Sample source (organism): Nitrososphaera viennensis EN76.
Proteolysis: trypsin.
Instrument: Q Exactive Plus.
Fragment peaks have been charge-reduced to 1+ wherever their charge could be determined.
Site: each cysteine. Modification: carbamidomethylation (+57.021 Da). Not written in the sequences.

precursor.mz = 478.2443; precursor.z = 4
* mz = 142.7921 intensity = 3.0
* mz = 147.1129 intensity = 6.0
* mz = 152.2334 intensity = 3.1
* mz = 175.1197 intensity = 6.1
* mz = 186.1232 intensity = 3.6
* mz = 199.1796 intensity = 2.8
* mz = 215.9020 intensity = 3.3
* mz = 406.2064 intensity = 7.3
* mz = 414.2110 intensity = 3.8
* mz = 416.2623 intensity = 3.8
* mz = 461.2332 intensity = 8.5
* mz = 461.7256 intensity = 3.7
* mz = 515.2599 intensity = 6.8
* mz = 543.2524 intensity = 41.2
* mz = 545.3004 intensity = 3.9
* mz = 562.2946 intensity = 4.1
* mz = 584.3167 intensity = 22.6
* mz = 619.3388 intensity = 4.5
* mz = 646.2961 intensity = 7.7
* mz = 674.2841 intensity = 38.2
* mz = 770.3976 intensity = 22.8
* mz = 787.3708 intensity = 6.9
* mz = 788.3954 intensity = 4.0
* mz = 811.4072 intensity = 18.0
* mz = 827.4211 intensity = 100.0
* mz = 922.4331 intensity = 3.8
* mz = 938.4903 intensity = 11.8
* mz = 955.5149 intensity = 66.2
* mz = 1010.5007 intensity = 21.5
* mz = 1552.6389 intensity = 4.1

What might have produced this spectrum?
ARDAEMIIAQHEEGLAR
Confidence in the match: 0.99
Also possible: none found

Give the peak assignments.
543.2524 b5; 674.2841 b6; 1010.5007 y9; 811.4072 y7; 461.2332 y8-H2O++; 646.2961 a6; 406.2064 y7++; 787.3708 b7; 515.2599 a5; 175.1197 y1; 562.2946 y10++; 545.3004 y5; 922.4331 y8-NH3; 416.2623 y4; 414.2110 b4; 461.7256 y8-NH3++

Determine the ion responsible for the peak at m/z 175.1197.
That peak, m/z 175.1197, is y1: the last residue (R), charge 1+.